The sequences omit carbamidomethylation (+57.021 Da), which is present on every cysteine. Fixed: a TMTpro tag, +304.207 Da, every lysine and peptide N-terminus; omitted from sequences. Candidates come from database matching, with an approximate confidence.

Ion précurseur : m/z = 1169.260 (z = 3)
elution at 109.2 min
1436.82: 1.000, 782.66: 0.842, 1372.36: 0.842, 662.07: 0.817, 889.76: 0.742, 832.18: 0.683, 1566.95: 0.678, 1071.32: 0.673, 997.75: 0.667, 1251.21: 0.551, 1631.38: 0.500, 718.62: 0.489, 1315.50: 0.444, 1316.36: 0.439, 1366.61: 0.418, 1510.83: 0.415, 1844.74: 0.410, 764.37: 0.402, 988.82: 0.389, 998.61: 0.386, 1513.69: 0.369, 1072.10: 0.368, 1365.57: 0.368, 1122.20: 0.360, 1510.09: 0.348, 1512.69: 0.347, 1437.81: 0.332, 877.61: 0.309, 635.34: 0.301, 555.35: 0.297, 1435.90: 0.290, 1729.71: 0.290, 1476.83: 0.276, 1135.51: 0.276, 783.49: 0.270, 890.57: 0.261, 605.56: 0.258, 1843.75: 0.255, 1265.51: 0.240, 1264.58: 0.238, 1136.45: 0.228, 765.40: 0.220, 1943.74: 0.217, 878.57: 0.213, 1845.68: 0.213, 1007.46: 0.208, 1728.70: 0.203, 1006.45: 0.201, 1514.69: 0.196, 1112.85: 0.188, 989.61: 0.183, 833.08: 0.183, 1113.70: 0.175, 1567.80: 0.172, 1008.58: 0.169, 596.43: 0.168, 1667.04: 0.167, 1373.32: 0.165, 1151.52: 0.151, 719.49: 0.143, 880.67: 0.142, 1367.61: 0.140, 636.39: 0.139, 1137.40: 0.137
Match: LHPDLQSNLLQVDSEFTEEEIEFLEAR
How sure: firm
Alternative assignments: none
Modifications: only the fixed ones
Molecular formula: C149[13C]7H242N36[15N]2O53
Backbone bonds with an ion: 16 of 26
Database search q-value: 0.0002
Precursor neutral mass: 3504.758 Da
Order not fixed by the main ion series: L1-H2, P3-N8, S14-E15, L24-R27
Assignments: b2 = 555.35, b8(2+) = 605.56, y5 = 635.34, y5 M+1 = 636.39, b9(2+) = 662.07, b10(2+) = 718.62, y6 = 764.37, y6 M+1 = 765.40, b11(2+) = 782.66, b12(2+) = 832.18, y7 = 877.61, y7 M+1 = 878.57, b5 or b13-H2O(2+) = 880.67, b13(2+) = 889.76, b15(2+) = 997.75, y8 = 1006.45, b16(2+) = 1071.32, b17-H2O(2+) = 1112.85, y9 = 1135.51, y9 M+1 = 1136.45, y10 = 1264.58, b20(2+) = 1315.50, y11 = 1365.57, b10 = 1435.90, b23(2+) = 1510.09, y12 = 1512.69, y12 M+1 = 1513.69, y14 = 1728.70, y15 = 1843.75

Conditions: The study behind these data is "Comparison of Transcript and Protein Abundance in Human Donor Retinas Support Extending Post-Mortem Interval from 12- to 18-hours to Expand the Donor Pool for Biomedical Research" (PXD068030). The sample under study is from Homo sapiens. The sample: material: retina (macular punch inferior to fovea); mixed in multiplex: post-mortem interval 12 h and 18 h, 7 donors; fraction: high pH fraction 21% acetonitrile. Digestion of the proteins employed trypsin. Recorded with CID fragmentation (instrument: Orbitrap Eclipse). The fragment scans are low resolution (about ±0.5 m/z).